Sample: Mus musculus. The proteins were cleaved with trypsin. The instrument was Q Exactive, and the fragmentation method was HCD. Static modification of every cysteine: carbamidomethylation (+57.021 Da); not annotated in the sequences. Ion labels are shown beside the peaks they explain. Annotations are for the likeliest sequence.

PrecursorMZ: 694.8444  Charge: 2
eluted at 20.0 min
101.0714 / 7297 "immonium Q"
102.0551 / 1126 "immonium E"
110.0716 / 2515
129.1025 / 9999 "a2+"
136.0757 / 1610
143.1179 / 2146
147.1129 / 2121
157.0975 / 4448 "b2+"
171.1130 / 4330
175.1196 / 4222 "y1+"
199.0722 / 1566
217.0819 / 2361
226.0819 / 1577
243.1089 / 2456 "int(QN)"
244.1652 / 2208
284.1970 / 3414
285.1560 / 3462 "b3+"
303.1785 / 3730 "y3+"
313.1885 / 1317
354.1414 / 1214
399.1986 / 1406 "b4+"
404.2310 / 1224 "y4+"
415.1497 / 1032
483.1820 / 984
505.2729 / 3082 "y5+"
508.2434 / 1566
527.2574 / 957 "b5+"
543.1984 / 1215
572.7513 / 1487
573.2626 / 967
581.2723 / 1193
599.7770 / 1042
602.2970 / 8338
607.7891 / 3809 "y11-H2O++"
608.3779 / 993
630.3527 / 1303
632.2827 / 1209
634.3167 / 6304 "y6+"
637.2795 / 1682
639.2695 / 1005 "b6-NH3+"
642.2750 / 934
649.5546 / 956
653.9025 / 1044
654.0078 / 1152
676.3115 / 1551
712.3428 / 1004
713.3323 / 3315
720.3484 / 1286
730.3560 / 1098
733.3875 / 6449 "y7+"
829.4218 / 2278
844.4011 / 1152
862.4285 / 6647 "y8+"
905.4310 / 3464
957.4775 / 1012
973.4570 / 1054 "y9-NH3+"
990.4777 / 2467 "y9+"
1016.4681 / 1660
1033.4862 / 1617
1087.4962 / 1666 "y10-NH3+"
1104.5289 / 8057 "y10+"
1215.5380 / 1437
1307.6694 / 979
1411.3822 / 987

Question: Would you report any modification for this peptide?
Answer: No, there is none to report.

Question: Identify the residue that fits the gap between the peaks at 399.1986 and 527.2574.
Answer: Spacing 128.0588 -> glutamine (Q), residue mass 128.0586.

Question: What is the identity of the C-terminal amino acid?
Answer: Arginine, symbol R.

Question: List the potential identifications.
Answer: GVQNQEVETTGAR
P(correct): 99%
Other contenders: none found

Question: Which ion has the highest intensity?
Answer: The signal at m/z 129.1025 is annotated a2+: the first 2 residues (GV), charge 1+, minus CO.

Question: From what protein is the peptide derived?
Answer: BTB/POZ domain-containing protein 8 (Btbd8, D3YUB6), residues 670 to 682.

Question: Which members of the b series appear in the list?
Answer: b2, b3, b4 and b5.

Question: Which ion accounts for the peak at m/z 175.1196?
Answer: m/z 175.1196 is labelled y1+, which refers to the last residue (R), charge 1+.